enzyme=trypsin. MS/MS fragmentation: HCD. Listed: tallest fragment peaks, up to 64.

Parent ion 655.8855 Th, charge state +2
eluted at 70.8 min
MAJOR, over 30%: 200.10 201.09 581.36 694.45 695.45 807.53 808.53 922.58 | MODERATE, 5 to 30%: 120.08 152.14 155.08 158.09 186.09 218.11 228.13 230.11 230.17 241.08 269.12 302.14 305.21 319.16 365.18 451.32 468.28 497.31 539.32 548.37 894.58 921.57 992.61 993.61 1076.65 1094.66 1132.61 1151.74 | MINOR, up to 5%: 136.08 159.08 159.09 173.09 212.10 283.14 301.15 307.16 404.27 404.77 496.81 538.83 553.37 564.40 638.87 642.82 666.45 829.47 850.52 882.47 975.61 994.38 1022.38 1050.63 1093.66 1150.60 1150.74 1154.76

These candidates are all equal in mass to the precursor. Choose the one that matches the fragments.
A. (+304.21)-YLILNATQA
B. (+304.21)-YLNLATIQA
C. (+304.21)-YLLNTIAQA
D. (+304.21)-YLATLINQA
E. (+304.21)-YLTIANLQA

Select A ((+304.21)-YLILNATQA).

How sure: near certain
Peak identities: 218.11 -> y2, 319.16 -> y3, 468.28 -> b1, 581.36 -> b2, 694.45 -> b3, 807.53 -> b4, 921.57 -> b5, 992.61 -> b6, 1093.66 -> b7, 200.10 -> y2-H2O, 201.09 -> y2-NH3, 301.15 -> y3-H2O, 302.14 -> y3-NH3, 553.37 -> a2, 666.45 -> a3, 136.08 -> imm(Y), 305.21 -> tag ion